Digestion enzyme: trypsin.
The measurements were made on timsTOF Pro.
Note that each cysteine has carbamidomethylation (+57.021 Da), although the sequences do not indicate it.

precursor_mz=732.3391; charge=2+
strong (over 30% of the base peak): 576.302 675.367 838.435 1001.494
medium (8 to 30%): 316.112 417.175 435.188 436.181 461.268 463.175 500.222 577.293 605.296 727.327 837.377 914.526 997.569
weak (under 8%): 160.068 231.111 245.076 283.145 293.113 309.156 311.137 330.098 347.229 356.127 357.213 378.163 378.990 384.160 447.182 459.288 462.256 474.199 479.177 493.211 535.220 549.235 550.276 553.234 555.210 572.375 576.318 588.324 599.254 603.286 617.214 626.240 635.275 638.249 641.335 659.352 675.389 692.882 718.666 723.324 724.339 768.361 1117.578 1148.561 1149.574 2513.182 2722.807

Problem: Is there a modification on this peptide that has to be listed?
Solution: No, nothing to report.

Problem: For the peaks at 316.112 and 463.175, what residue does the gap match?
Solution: The residue matching the gap of 147.063 is phenylalanine (F), residue mass 147.068.

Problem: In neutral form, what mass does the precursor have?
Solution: Using (m/z − 1.00728) × 2, the mass is 1462.664 Da.

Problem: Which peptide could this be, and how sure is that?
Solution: ADEFYYVDNISK (99%)

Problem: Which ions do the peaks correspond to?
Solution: 245.08 is int. DE | 283.15 is int. FY-CO | 311.14 is int. FY | 316.11 is b3 | 347.23 is y3 | 378.16 is int. YVD | 435.19 is a4 | 461.27 is y4 | 463.18 is b4 | 474.20 is int. FYY | 555.21 is int. DEFY | 576.30 is y5 | 626.24 is b5 | 675.37 is y6 | 723.32 is parent-H2O++ | 838.44 is y7 | 1001.49 is y8 | 1148.56 is y9 | 1149.57 is y9 isotope